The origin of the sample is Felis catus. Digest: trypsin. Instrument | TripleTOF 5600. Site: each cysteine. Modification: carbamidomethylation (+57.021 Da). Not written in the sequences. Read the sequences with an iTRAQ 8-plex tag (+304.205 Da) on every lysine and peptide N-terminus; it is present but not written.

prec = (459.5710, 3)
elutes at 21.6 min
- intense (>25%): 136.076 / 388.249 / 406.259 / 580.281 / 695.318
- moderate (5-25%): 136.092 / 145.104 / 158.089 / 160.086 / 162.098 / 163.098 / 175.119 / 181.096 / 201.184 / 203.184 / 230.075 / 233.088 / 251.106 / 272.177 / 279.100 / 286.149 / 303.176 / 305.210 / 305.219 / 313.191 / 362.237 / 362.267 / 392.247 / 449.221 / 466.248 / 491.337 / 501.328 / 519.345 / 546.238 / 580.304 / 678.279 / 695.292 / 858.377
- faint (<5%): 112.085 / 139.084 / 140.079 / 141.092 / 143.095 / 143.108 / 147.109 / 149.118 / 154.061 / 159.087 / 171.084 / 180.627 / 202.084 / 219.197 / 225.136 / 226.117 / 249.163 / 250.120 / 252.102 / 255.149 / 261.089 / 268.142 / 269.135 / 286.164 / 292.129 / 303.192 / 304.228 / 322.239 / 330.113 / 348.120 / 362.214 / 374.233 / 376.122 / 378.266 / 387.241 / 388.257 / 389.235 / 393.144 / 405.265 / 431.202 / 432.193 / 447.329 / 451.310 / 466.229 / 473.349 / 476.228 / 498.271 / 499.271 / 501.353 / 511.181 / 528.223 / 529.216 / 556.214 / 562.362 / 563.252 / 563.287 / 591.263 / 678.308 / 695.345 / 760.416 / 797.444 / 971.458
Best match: TLYDNYQR, firm
Modified residues: only the fixed ones
Monoisotopic mass: 1375.7039 Da
Share of listed intensity explained: 40%
Bond coverage: 7 of 7
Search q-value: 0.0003
Neutral mass: 1375.691 Da
Residues the ladder does not order: none
Marked peaks:
  136.08 imm. Y
  175.12 y_1
  286.15 y_2-NH3
  303.18 y_2
  378.27 a_1
  393.14 int(YDN)
  406.26 b_1
  449.22 y_3-NH3
  466.25 y_3
  501.33 b_2-H2O
  519.35 b_2
  563.25 y_4-NH3
  580.28 y_4
  678.28 y_5-NH3
  695.32 y_5
  797.44 b_4
  858.38 y_6
  971.46 y_7